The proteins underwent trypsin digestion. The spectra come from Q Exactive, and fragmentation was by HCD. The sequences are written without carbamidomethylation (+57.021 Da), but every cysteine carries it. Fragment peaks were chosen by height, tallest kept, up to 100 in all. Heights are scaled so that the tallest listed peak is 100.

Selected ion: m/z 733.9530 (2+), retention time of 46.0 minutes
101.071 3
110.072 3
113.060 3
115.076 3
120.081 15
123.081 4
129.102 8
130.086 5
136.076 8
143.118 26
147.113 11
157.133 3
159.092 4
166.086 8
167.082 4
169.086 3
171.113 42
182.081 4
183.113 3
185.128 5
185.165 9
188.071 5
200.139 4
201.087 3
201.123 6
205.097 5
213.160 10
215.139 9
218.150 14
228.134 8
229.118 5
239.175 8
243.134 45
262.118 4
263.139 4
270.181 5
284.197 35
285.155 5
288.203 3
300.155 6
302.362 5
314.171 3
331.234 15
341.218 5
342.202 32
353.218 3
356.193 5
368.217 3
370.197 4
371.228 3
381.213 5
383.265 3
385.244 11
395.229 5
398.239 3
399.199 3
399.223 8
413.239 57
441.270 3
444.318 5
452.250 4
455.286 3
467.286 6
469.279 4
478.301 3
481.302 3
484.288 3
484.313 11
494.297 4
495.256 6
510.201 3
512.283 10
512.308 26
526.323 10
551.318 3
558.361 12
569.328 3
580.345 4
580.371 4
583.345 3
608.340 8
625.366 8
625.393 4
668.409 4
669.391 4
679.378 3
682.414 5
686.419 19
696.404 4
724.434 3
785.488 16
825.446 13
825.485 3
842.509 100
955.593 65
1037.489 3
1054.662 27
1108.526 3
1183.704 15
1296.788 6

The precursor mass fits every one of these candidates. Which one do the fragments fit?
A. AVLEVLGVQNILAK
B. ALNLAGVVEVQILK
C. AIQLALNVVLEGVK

Answer: A

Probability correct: 99%
Labelled peaks: 101.071 (immonium Q), 129.102 (y1-H2O), 130.086 (y1-NH3), 143.118 (a2), 147.113 (y1), 157.133 (internal LA-CO), 171.113 (b2), 185.128 (internal LA), 185.165 (internal VL-CO), 200.139 (y2-H2O), 201.123 (y2-NH3), 213.160 (internal VL), 215.139 (internal LE-CO), 218.150 (y2), 228.134 (internal VQ), 229.118 (internal EV), 243.134 (internal LE), 270.181 (internal VLG), 284.197 (b3), 285.155 (internal GVQ), 331.234 (y3), 341.218 (internal NIL), 342.202 (internal VLE), 356.193 (internal QNI), 385.244 (a4), 395.229 (b4-H2O), 398.239 (internal LGVQ), 399.199 (internal GVQN), 399.223 (internal EVLG), 413.239 (b4), 441.270 (internal VLEV), 444.318 (y4), 455.286 (internal LEVL), 469.279 (internal QNIL), 478.301 (y9^2+), 484.313 (a5), 494.297 (b5-H2O), 512.308 (b5), 558.361 (y5), 583.345 (y11-H2O^2+), 625.393 (b6), 669.391 (y6-NH3), 682.414 (b7), 686.419 (y6), 785.488 (y7), 825.485 (y8-NH3), 842.509 (y8), 955.593 (y9), 1054.662 (y10), 1183.704 (y11), 1296.788 (y12)